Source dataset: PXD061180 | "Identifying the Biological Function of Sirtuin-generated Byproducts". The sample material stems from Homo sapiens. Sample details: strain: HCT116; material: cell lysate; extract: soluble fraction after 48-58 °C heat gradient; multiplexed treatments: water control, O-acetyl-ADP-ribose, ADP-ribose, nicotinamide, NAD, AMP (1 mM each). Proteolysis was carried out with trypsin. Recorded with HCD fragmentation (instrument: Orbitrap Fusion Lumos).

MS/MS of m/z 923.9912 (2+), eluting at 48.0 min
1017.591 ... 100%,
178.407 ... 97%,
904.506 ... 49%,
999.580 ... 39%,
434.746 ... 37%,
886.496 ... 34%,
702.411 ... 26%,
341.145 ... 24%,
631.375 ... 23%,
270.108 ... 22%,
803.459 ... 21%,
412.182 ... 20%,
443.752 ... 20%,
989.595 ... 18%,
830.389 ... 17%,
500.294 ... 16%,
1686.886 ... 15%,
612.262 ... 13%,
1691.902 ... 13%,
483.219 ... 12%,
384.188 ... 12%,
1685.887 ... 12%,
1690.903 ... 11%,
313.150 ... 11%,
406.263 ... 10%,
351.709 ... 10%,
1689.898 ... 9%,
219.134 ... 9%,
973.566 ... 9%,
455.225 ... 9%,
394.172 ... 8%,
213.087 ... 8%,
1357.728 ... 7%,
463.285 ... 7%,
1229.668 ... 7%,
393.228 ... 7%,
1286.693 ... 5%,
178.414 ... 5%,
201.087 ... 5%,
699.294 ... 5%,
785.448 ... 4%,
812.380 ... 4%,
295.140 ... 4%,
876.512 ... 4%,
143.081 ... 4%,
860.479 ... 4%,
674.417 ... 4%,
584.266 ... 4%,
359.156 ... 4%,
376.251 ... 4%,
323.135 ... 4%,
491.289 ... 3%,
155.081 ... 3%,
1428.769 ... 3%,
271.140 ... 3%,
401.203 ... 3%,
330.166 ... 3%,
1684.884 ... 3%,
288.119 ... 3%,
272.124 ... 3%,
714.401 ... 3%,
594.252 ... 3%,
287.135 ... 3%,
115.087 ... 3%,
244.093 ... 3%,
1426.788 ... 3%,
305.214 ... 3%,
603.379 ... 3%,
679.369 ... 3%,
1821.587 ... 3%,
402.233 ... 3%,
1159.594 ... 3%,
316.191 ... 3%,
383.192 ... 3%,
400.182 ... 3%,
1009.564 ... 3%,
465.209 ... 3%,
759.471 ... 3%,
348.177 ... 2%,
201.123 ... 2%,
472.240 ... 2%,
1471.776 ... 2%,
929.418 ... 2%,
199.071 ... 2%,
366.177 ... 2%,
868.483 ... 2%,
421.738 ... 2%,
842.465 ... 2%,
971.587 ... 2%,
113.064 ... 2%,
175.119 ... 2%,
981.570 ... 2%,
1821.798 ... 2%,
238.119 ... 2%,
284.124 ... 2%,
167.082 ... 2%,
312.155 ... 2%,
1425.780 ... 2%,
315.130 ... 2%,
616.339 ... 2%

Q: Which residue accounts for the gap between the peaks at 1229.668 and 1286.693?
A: The two peaks differ by 57.025; this matches glycine (G), residue mass 57.021.

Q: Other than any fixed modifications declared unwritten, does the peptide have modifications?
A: Yes: a TMTpro tag on the N-terminus.

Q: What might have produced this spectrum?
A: (tmtpro)-TGPAATTLPDGAAAESL
Estimated confidence: 99%

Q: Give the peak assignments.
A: y2-18 at 201.123, y2 at 219.134, int. DGA at 244.093, int. PDG at 270.108, int. GAAA at 271.140, int. AAE at 272.124, int. AES at 288.119, tag ion at 305.214, int. DGAA at 315.130, y3-18 at 330.166, int. PDGA at 341.145, y3 at 348.177, int. AAES at 359.156, int. LPDG at 383.192, y4-18 at 401.203, b1 at 406.263, int. PDGAA at 412.182, b2 at 463.285, y5-18 at 472.240, int. PDGAAA at 483.219, a4 at 603.379, b4 at 631.375, a5 at 674.417, b5 at 702.411, b6-18 at 785.448, b6 at 803.459, y9-18 at 812.380, y9 at 830.389, a7 at 876.512, b7-18 at 886.496, b7 at 904.506, a8 at 989.595, b8-18 at 999.580, b8 at 1017.591, b10 at 1229.668, b11 at 1286.693, b12 at 1357.728, b13 at 1428.769